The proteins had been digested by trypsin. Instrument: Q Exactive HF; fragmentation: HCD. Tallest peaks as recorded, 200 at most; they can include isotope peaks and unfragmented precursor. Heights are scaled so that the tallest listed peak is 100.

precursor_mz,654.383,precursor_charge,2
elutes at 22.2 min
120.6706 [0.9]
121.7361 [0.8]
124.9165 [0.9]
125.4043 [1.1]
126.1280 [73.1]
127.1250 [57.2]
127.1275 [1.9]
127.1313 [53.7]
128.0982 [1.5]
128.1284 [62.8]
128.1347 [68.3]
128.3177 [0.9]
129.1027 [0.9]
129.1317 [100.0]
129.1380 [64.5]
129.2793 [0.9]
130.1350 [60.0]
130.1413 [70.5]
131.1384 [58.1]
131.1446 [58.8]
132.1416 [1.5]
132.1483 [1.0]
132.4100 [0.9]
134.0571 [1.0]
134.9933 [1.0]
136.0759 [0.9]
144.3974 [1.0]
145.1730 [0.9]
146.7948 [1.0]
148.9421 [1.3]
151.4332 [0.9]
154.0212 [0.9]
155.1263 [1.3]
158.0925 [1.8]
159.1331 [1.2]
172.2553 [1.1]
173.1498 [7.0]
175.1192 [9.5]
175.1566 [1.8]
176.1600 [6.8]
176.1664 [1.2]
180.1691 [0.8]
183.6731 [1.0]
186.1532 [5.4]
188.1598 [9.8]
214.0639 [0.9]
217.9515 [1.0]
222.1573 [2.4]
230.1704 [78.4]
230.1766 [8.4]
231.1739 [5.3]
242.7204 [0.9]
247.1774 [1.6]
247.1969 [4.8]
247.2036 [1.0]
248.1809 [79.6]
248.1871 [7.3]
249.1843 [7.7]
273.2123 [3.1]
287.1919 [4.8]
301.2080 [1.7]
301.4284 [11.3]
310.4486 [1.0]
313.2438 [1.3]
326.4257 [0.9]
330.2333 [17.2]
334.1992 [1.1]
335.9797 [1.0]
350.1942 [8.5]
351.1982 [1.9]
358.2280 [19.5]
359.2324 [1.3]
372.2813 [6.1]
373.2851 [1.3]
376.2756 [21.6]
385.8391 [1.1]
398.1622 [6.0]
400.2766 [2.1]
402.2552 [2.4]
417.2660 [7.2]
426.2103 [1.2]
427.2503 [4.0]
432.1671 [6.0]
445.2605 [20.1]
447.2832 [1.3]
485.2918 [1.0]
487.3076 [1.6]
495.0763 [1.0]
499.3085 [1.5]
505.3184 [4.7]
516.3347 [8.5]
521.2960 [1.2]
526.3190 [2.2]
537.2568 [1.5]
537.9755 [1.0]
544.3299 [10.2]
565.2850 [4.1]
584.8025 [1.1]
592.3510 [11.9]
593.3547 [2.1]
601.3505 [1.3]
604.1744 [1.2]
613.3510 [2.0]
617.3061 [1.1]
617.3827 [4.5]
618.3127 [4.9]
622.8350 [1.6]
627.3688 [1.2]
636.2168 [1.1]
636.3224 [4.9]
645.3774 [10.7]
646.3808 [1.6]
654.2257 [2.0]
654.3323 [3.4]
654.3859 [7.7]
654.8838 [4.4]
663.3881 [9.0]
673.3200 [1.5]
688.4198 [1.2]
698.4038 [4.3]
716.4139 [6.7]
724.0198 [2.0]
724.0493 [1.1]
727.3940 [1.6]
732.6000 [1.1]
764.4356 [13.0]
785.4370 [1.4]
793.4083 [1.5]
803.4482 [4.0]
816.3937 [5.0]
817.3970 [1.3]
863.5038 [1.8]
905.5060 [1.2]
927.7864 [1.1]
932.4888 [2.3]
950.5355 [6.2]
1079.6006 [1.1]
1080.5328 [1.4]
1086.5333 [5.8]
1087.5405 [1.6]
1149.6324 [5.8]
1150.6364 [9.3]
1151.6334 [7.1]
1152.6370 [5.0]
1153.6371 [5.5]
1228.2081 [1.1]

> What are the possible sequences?
[+229.1629]-QSVTASEK[+229.1629], 0.99

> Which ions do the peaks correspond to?
reporter ion (126.1280); reporter ion (127.1250); reporter ion (127.1275); reporter ion (127.1313); reporter ion (128.1284); reporter ion (128.1347); reporter ion (129.1317); reporter ion (129.1380); reporter ion (130.1350); reporter ion (130.1413); reporter ion (131.1384); reporter ion (131.1446); reporter ion iso1 (132.1416); reporter ion iso1 (132.1483); intact tag (230.1704); intact tag iso1 (231.1739); a1+ (330.2333); b1+ (358.2280); b1+ iso1 (359.2324); y1+ (376.2756); a2+ (417.2660); b2-H2O+ (427.2503); b2+ (445.2605); y2-H2O+ (487.3076); y2+ (505.3184); a3+ (516.3347); b3-H2O+ (526.3190); b3+ (544.3299); y3+ (592.3510); y3+ iso1 (593.3547); a4+ (617.3827); b4-H2O+ (627.3688); b4+ (645.3774); b4+ iso1 (646.3808); precursor++ (654.3859); precursor++ iso1 (654.8838); y4+ (663.3881); a5+ (688.4198); b5-H2O+ (698.4038); b5+ (716.4139); y5+ (764.4356); b6-H2O+ (785.4370); b6+ (803.4482); y6+ (863.5038); b7+ (932.4888); y7+ (950.5355)

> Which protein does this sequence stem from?
Tumor necrosis factor alpha-induced protein 3 (Tnfaip3, Q60769), residues 621 to 628.

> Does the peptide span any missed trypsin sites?
No missed sites.